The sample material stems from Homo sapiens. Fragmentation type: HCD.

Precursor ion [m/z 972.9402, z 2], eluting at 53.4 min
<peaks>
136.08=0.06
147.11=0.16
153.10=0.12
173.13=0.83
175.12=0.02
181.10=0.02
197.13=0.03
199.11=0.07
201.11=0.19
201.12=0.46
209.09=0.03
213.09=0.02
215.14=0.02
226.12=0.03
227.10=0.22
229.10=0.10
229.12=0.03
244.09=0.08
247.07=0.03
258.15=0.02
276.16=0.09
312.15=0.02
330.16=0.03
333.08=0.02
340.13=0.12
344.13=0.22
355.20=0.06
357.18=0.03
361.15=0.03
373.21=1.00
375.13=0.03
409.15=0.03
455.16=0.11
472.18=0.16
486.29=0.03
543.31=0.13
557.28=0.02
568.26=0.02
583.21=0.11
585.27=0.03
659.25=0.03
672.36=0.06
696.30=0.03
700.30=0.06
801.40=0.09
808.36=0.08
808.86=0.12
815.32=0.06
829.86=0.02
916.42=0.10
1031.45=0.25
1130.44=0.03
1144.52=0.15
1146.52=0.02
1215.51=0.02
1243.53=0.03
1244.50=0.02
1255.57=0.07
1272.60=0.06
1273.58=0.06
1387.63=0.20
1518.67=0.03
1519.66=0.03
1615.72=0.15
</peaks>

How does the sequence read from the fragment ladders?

Taking the precursor at m/z 972.9402 with its charge of 2+, we get a neutral mass of 1943.866 Da.

y series, C-terminal end first, starting from the mass of water plus a proton (19.018):
y1 147.11: +128.09 = K
y2 276.16: +129.05 = E
y3 373.21: +97.05 = P
y4 486.29: +113.08 = L/I
y5 543.31: +57.02 = G
y6 672.36: +129.05 = E
y7 801.40: +129.04 = E
y8 916.42: +115.02 = D
y9 1031.45: +115.03 = D
y10 1144.52: +113.07 = L/I
y11 1272.60: +128.08 = Q
y12 1387.63: +115.03 = D
y13 1518.67: +131.04 = M
y14 1615.72: +97.05 = P
Between the last y ion and the whole peptide (MH+): 329.15 = a gap (residues unknown)

b fragments, read from the N-terminus, starting with one proton (1.007):
b2 201.12: +200.11 = a gap consistent with L/I + S, or T + V
b3 330.16: +129.04 = E

These singly charged ions give only part of the sequence: <gap 200.11>EPMDQLDDEEGLPEK. L stands for leucine or isoleucine, which have the same mass.

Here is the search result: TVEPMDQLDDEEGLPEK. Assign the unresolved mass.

The gap of 200.11 is TV, calculated 200.116.
The whole peptide comes to 1943.867 Da, against 1943.866 measured.

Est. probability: 0.99
Peak identities: y1 at 147.11, a2 at 173.13, internal EP-28 at 199.11, internal PM-28 at 201.11, b2 at 201.12, internal EP-18 at 209.09, internal EP at 227.10, internal PM at 229.10, internal VE at 229.12, internal DQ at 244.09, internal MD at 247.07, y2-18 at 258.15, y2 at 276.16, b3-18 at 312.15, b3 at 330.16, internal PMD at 344.13, y3-18 at 355.20, internal DQL at 357.18, y3 at 373.21, internal MDQ at 375.13, internal PMDQ at 472.18, y4 at 486.29, y5 at 543.31, internal PMDQL at 585.27, y6 at 672.36, internal PMDQLD at 700.30, y7 at 801.40, y14^2 at 808.36, y14^2 M+1 at 808.86, y8 at 916.42, y9 at 1031.45, y10 at 1144.52, y11-17 at 1255.57, y11 at 1272.60, y12 at 1387.63, y13 at 1518.67, y13 M+1 at 1519.66, y14 at 1615.72